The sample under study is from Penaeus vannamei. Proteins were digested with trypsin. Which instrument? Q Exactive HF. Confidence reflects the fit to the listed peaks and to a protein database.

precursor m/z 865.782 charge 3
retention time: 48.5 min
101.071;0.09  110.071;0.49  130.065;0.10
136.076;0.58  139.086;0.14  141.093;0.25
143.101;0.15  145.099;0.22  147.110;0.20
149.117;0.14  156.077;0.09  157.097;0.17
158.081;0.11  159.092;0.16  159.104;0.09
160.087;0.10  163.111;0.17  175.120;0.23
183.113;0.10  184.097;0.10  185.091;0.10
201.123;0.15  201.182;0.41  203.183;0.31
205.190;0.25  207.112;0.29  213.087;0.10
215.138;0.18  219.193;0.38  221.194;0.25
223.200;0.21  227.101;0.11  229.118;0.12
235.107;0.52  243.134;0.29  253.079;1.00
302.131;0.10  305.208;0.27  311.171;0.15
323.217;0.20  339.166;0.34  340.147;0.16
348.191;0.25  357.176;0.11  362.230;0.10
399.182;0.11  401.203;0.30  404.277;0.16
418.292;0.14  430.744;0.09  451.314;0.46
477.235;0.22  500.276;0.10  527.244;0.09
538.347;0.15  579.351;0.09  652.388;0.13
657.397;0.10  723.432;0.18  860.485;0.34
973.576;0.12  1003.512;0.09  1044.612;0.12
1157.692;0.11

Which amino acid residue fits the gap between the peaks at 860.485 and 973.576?
A difference of 113.091 is observed; it matches leucine or isoleucine (L/I), residue mass 113.084.

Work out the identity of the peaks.
y1 451.314; y2 538.347; y3 652.388; y4 723.432; y5 860.485; y5²⁺ 430.744; y6 973.576; y7 1044.612; y8 1157.692; y8²⁺ 579.351; y10²⁺ 657.397; y16²⁺ 1003.512; b2 235.107; b3 348.191; b4 477.235; a2 207.112; Imm-H 110.071; Imm-Y 136.076

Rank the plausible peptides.
AYIEITTMEDDGVLAIHANSK(itraq8), 99%

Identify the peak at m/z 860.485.
m/z 860.485 is identified as y5, representing the last 5 residues (HANSK), charge 1+.